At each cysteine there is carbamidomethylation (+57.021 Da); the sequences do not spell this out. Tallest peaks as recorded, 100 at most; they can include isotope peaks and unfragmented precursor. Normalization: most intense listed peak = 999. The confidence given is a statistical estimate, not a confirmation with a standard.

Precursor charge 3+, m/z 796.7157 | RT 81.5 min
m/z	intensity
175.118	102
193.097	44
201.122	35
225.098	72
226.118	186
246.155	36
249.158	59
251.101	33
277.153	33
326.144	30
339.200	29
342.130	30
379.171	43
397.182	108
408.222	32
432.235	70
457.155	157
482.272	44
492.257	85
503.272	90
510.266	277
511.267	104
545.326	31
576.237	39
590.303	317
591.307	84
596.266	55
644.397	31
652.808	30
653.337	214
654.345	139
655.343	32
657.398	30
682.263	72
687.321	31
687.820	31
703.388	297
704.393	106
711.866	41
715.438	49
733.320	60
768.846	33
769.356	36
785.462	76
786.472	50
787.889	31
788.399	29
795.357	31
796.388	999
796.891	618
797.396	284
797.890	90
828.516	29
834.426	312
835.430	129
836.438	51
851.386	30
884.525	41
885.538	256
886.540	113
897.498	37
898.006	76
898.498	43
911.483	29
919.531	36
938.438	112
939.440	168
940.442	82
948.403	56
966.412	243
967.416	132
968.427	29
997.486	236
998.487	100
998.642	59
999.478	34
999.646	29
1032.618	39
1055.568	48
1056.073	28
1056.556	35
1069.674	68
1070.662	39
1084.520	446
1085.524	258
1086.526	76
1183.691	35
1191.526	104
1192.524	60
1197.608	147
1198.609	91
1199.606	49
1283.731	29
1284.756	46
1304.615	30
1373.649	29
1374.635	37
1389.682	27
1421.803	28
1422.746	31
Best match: SHTALPEDDPQLSYMISAWAR (confidence 0.99)
Molecular formula: C105H158N28O34S
Error: +1.5 ppm
Backbone bonds with an ion: 16 of 20
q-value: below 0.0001
Species: Nasonia vitripennis
Observed mass: 2387.125 Da
Residues the ladder does not order: S1-H2, P6-D8, P10-Q11
Labelled peaks:
mz,ion
175.118,y1
201.122,internal LS
225.098,b2
226.118,internal PQ
246.155,y2
251.101,internal SY
326.144,b3
339.200,internal PQL
342.130,internal PED
379.171,b4-H2O
397.182,b4
432.235,y3
457.155,internal PEDD
482.272,a5
492.257,b5-H2O
503.272,y4
510.266,b5
511.267,b5 M+1
590.303,y5
591.307,y5 M+1
596.266,b11 2+
652.808,b12 2+
682.263,internal PEDDPQ
687.321,b13-H2O 2+
687.820,b13-H2O 2+ M+1
703.388,y6
704.393,y6 M+1
711.866,y12 2+
768.846,b14-H2O 2+
834.426,y7
835.430,y7 M+1
836.438,y7 M+2
851.386,b8
948.403,b9-H2O
966.412,b9
967.416,b9 M+1
968.427,b9 M+2
997.486,y8
998.487,y8 M+1
1084.520,y9
1085.524,y9 M+1
1086.526,y9 M+2
1191.526,b11
1192.524,b11 M+1
1197.608,y10
1198.609,y10 M+1
1199.606,y10 M+2
1304.615,b12

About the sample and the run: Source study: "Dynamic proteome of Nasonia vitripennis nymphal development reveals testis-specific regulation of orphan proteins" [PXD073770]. The biological material was derived from Nasonia vitripennis. Proteins were digested with trypsin. Analysis was carried out on Q Exactive HF.